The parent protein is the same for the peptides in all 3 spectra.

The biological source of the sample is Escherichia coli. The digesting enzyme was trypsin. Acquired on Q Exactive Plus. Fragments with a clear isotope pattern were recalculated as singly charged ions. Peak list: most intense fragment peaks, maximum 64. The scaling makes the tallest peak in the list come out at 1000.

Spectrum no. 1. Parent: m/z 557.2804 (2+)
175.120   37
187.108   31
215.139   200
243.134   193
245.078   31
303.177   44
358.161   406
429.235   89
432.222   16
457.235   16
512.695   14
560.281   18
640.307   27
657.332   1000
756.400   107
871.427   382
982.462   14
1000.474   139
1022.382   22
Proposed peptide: IEDVPQEQR - 99%
Marked peaks:
175.120   37 <y1>
187.108   31 <unassigned>
215.139   200 <a2>
243.134   193 <b2>
245.078   31 <internal-ED>
303.177   44 <y2>
358.161   406 <b3>
429.235   89 <a4>
432.222   16 <y3>
457.235   16 <b4>
512.695   14 <unassigned>
560.281   18 <y4>
640.307   27 <y5-NH3>
657.332   1000 <y5>
756.400   107 <y6>
871.427   382 <y7>
982.462   14 <y8-H2O>
1000.474   139 <y8>
1022.382   22 <unassigned>

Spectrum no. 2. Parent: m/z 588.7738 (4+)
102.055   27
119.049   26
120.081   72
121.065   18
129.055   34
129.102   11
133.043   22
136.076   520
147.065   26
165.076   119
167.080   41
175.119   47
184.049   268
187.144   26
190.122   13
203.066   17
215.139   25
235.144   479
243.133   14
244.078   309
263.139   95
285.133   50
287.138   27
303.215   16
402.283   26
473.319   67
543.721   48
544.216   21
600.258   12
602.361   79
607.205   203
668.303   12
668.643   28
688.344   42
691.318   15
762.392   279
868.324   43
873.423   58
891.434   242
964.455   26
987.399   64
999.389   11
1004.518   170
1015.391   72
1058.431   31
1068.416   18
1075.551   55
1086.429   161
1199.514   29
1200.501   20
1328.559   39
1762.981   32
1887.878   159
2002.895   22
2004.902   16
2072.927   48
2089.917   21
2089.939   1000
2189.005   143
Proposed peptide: YVSDSFRDC[+57.0215]FALEC[+57.0215]EAVKR - 99%
Marked peaks:
102.055   27 <immonium E>
119.049   26 <unassigned>
120.081   72 <immonium F>
121.065   18 <unassigned>
129.055   34 <unassigned>
129.102   11 <unassigned>
133.043   22 <immonium C(cam)>
136.076   520 <immonium Y>
147.065   26 <unassigned>
165.076   119 <unassigned>
167.080   41 <unassigned>
175.119   47 <y1>
184.049   268 <unassigned>
187.144   26 <unassigned>
190.122   13 <unassigned>
203.066   17 <internal-SD>
215.139   25 <internal-LE-CO>
235.144   479 <a2>
243.133   14 <internal-LE>
244.078   309 <unassigned>
263.139   95 <b2>
285.133   50 <unassigned>
287.138   27 <unassigned>
303.215   16 <y2>
402.283   26 <y3>
473.319   67 <y4>
543.721   48 <unassigned>
544.216   21 <unassigned>
600.258   12 <unassigned>
602.361   79 <y5>
607.205   203 <unassigned>
668.303   12 <y16+++>
668.643   28 <y16+++ isotope>
688.344   42 <unassigned>
691.318   15 <unassigned>
762.392   279 <y6>
868.324   43 <unassigned>
873.423   58 <y7-H2O>
891.434   242 <y7>
964.455   26 <unassigned>
987.399   64 <unassigned>
999.389   11 <unassigned>
1004.518   170 <y8>
1015.391   72 <unassigned>
1058.431   31 <unassigned>
1068.416   18 <unassigned>
1075.551   55 <y9>
1086.429   161 <unassigned>
1199.514   29 <unassigned>
1200.501   20 <unassigned>
1328.559   39 <unassigned>
1762.981   32 <unassigned>
1887.878   159 <y15>
2002.895   22 <y16>
2004.902   16 <unassigned>
2072.927   48 <y17-NH3>
2089.917   21 <unassigned>
2089.939   1000 <y17>
2189.005   143 <y18>

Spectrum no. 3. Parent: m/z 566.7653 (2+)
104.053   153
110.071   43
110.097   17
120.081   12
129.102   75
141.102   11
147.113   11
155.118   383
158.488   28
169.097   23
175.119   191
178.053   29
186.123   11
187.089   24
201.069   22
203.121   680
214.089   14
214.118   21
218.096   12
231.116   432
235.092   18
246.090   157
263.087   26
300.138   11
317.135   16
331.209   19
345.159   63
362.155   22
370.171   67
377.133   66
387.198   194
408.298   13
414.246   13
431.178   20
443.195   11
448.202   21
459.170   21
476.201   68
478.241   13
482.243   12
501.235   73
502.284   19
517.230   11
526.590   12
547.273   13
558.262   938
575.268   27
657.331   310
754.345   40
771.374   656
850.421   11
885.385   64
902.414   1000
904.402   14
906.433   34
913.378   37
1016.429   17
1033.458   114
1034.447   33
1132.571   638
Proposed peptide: VMMNVGNPDR - 99%
Marked peaks:
104.053   153 <immonium M>
110.071   43 <unassigned>
110.097   17 <unassigned>
120.081   12 <unassigned>
129.102   75 <unassigned>
141.102   11 <unassigned>
147.113   11 <unassigned>
155.118   383 <unassigned>
158.488   28 <unassigned>
169.097   23 <unassigned>
175.119   191 <y1>
178.053   29 <unassigned>
186.123   11 <internal-NV-CO>
187.089   24 <unassigned>
201.069   22 <unassigned>
203.121   680 <a2>
214.089   14 <unassigned>
214.118   21 <internal-NV>
218.096   12 <internal-MN-CO>
231.116   432 <b2>
235.092   18 <internal-MM-CO>
246.090   157 <internal-MN>
263.087   26 <internal-MM>
300.138   11 <unassigned>
317.135   16 <unassigned>
331.209   19 <unassigned>
345.159   63 <internal-MNV>
362.155   22 <b3>
370.171   67 <y3-NH3>
377.133   66 <internal-MMN>
387.198   194 <y3>
408.298   13 <unassigned>
414.246   13 <unassigned>
431.178   20 <unassigned>
443.195   11 <y8-NH3++>
448.202   21 <a4>
459.170   21 <b4-NH3>
476.201   68 <b4>
478.241   13 <unassigned>
482.243   12 <unassigned>
501.235   73 <unassigned>
502.284   19 <unassigned>
517.230   11 <y9++>
526.590   12 <unassigned>
547.273   13 <a5>
558.262   938 <y5>
575.268   27 <b5>
657.331   310 <y6>
754.345   40 <y7-NH3>
771.374   656 <y7>
850.421   11 <unassigned>
885.385   64 <y8-NH3>
902.414   1000 <y8>
904.402   14 <unassigned>
906.433   34 <unassigned>
913.378   37 <unassigned>
1016.429   17 <y9-NH3>
1033.458   114 <y9>
1034.447   33 <unassigned>
1132.571   638 <unassigned>

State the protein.
Phosphoenolpyruvate synthase (ppsA, P23538).

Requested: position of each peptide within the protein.
IEDVPQEQR (281-289), VMMNVGNPDR (486-495), YVSDSFRDCFALECEAVKR (613-631).

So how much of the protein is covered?
Of 792 residues, they cover 38 (5%).